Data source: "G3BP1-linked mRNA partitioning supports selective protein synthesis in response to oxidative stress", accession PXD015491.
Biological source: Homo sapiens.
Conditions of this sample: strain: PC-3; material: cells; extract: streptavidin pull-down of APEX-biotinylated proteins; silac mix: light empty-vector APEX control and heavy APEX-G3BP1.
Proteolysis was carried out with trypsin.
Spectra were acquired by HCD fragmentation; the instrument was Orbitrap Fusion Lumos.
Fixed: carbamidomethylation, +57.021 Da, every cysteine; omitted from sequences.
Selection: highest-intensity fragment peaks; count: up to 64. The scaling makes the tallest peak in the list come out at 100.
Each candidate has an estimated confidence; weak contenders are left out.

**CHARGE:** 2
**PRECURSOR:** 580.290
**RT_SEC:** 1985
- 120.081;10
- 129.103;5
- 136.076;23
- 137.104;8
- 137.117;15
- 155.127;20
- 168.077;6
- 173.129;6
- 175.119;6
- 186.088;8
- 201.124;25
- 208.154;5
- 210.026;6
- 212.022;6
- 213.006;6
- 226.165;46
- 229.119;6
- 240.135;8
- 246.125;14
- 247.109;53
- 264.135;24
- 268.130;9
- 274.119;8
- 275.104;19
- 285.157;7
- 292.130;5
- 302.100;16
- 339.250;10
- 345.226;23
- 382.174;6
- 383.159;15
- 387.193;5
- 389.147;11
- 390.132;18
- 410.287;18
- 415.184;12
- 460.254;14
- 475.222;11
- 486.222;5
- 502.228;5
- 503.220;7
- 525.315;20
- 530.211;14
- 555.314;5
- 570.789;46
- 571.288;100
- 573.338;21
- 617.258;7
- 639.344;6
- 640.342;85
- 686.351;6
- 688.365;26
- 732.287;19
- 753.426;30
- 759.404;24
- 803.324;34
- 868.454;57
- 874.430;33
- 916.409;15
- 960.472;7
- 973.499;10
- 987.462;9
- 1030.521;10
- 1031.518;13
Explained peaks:
y1+	155.127
y2+	226.165
y3+	339.250
y4+	410.287
y5+	525.315
y6+	640.342
y7+	753.426
y8+	868.454
y9+	1031.518
b2+	292.130
y1-H2O+	137.117
y2-H2O+	208.154
b2-H2O+	274.119
b2-NH3+	275.104
b3-H2O+	389.147
b3-NH3+	390.132
b4-H2O+	502.228
b4-NH3+	503.220
b5-H2O+	617.258
b6-H2O+	732.287
b7-H2O+	803.324
b8-H2O+	916.409
a2+	264.135
p-H2O++	571.288
internal-DI-CO	201.124
internal-DI	229.119
internal-DDA	302.100
internal-IDDA	415.184
immonium Y	136.076
ID: QYDIDDAIAK(+8.01) - 99%
PTMs: a heavy SILAC label on K10
Monoisotopic mass: 1158.5648 Da
Explained intensity: 60%
Protein: Plectin (PLEC, Q15149)
Stretches of unproven order: none